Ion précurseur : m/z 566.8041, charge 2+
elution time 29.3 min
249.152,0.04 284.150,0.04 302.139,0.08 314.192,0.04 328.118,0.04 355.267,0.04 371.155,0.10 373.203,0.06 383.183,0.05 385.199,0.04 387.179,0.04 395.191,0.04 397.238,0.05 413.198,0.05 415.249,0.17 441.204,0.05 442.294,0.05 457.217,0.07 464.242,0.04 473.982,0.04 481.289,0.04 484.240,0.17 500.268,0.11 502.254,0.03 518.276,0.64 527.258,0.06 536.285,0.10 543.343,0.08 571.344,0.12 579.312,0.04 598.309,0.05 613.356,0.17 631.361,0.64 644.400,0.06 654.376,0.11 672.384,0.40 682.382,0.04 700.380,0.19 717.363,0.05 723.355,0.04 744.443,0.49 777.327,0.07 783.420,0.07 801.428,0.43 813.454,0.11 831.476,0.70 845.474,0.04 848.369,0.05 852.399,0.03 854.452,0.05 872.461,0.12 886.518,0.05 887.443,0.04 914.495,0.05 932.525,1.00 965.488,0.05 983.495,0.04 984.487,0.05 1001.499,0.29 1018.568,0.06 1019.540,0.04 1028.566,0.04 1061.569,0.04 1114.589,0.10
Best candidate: AETSLLKEEL (confidence 99%)
Error: -7.7 ppm
Matched intensity: 63%
Cleavages seen: 8 of 9
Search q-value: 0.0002
Protein match: Methylenetetrahydrofolate reductase (NADPH) (MTHFR, P42898)
Taxon: Homo sapiens
Neutral mass: 1131.594 Da
Peak assignments: 302.139 b3; 355.267 int LLK; 371.155 b4-H2O; 387.179 int KEE; 415.249 int TSLL; 442.294 int SLLK; 484.240 b5-H2O; 500.268 y4-H2O; 502.254 b5; 518.276 y4; 613.356 y5-H2O; 631.361 y5; 744.443 y6; 813.454 y7-H2O; 831.476 y7; 854.452 b8-H2O; 872.461 b8; 914.495 y8-H2O; 932.525 y8; 983.495 b9-H2O; 984.487 b9-NH3; 1001.499 b9; 1061.569 y9

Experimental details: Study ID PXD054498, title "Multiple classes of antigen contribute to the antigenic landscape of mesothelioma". The sample analysed here came from Homo sapiens. Recorded for this sample: material: pleural effusion cells; clinical group: epithelioid malignant pleural mesothelioma; extract: HLA class I peptides (W6/32 immunoprecipitation). Which protease was used? None; the peptides were measured undigested. MS instrument: Bruker Daltonics timsTOF series.